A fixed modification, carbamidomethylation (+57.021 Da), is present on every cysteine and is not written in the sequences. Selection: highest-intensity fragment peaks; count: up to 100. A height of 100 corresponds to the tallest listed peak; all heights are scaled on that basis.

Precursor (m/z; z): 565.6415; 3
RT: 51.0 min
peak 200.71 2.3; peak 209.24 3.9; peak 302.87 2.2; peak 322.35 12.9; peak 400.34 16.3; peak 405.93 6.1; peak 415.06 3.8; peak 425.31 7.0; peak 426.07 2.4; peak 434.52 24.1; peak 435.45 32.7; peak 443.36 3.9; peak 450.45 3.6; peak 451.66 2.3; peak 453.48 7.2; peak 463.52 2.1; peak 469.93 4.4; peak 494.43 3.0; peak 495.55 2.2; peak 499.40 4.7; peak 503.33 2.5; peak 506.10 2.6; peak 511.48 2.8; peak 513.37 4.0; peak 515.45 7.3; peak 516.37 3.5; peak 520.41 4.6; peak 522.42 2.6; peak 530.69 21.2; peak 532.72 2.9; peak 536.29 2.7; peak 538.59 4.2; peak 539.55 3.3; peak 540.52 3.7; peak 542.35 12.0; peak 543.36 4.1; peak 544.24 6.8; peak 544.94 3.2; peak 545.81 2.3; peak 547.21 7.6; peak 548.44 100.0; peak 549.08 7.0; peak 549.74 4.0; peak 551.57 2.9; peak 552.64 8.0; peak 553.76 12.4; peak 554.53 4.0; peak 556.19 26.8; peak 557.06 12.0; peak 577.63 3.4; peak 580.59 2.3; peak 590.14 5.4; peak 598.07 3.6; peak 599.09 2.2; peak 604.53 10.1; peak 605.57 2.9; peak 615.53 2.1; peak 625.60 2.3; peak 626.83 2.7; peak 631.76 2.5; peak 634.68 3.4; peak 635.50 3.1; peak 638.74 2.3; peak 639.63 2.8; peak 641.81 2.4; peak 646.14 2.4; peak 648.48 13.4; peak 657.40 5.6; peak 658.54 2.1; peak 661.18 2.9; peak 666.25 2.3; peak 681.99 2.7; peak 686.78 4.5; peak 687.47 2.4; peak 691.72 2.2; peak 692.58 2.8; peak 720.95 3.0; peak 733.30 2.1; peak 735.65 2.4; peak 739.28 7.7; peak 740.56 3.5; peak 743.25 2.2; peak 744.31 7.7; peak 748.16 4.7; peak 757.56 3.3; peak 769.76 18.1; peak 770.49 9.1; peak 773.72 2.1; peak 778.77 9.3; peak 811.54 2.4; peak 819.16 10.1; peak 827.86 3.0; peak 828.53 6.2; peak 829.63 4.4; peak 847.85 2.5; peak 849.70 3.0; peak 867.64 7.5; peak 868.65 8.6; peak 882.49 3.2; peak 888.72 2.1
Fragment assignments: 556.19 -> y5 | 434.52 -> y8 2+ | 400.34 -> y3 | 648.48 -> b13 2+ | 557.06 -> y5 13C | 542.35 -> b5 | 770.49 -> y7 | 867.64 -> y8 | 828.53 -> b8 | 657.40 -> y6 | 499.40 -> y4 | 543.36 -> b5 13C | 443.36 -> b4 | 658.54 -> y6 13C
Proposed peptides:
1) AEELVNTAPLTGVPQR (confidence 99%)
Modified residues: none | Mass error: +1.6 ppm | Explained intensity: 23% | Backbone bonds with an ion: 8 of 15 | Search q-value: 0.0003 | Protein match: Transmembrane protein 132A (Tmem132a, Q922P8)

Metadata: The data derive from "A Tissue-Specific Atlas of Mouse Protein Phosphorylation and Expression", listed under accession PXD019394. The sample was obtained from Mus musculus. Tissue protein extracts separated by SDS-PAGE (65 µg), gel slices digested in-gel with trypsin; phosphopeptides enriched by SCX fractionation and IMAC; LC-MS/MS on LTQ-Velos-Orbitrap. Recorded for this sample: run type: fraction series; material: brain; extract: whole proteome, in-gel tryptic digest; fraction: 4. Digestion was done with trypsin. Peptide fragmentation: CID. Fragments were measured at unit resolution, so match them within 0.5 m/z.